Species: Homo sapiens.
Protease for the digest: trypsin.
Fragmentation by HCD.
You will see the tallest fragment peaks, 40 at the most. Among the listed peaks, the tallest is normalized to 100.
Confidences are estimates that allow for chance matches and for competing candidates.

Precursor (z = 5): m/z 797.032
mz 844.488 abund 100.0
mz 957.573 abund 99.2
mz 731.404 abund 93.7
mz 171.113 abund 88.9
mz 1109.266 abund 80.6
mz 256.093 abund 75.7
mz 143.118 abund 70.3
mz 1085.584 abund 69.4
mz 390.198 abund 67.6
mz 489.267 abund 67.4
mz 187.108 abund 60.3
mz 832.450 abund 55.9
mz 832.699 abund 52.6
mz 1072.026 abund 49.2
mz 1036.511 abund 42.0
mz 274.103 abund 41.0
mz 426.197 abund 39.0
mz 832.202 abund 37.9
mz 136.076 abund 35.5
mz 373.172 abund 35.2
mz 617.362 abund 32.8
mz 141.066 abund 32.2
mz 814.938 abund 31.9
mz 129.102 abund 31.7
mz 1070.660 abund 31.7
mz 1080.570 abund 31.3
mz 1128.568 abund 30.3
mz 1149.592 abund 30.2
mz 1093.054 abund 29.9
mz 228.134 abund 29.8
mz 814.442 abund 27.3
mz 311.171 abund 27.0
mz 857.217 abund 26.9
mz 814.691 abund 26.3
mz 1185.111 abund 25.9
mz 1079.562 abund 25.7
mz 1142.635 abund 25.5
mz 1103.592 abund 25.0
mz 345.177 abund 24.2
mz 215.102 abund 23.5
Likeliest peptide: IGLGTDVAGGYSYSMLDAIRRAVMVSNILLINKVNEK (fairly confident, 90%)
Theoretical neutral mass: 3980.1227 Da
Intensity explained: 62%
Bond coverage: 10 of 36
Protein: Guanine deaminase (GDA, Q9Y2T3)
Observed mass: 3980.124 Da
Order taken from the database: I1-G2, L3-V7, G9-I28, N35-K37
Labelled peaks:
mz 844.488 abund 100.0 [y7]
mz 957.573 abund 99.2 [y8]
mz 731.404 abund 93.7 [y6]
mz 171.113 abund 88.9 [b2]
mz 1109.266 abund 80.6 [y30+++]
mz 256.093 abund 75.7 [internal-GTD-H2O]
mz 143.118 abund 70.3 [a2]
mz 1085.584 abund 69.4 [y29+++]
mz 390.198 abund 67.6 [y3]
mz 489.267 abund 67.4 [y4]
mz 187.108 abund 60.3 [internal-VS]
mz 832.450 abund 55.9 [?]
mz 832.699 abund 52.6 [?]
mz 1072.026 abund 49.2 [?]
mz 1036.511 abund 42.0 [?]
mz 274.103 abund 41.0 [internal-GTD]
mz 426.197 abund 39.0 [?]
mz 832.202 abund 37.9 [?]
mz 136.076 abund 35.5 [imm. Y]
mz 373.172 abund 35.2 [y3-NH3]
mz 617.362 abund 32.8 [y5]
mz 141.066 abund 32.2 [?]
mz 814.938 abund 31.9 [?]
mz 129.102 abund 31.7 [y1-H2O]
mz 1070.660 abund 31.7 [y9]
mz 1080.570 abund 31.3 [?]
mz 1128.568 abund 30.3 [?]
mz 1149.592 abund 30.2 [?]
mz 1093.054 abund 29.9 [?]
mz 228.134 abund 29.8 [internal-NI]
mz 814.442 abund 27.3 [?]
mz 311.171 abund 27.0 [?]
mz 857.217 abund 26.9 [?]
mz 814.691 abund 26.3 [?]
mz 1185.111 abund 25.9 [?]
mz 1079.562 abund 25.7 [?]
mz 1142.635 abund 25.5 [?]
mz 1103.592 abund 25.0 [?]
mz 345.177 abund 24.2 [?]
mz 215.102 abund 23.5 [internal-DV]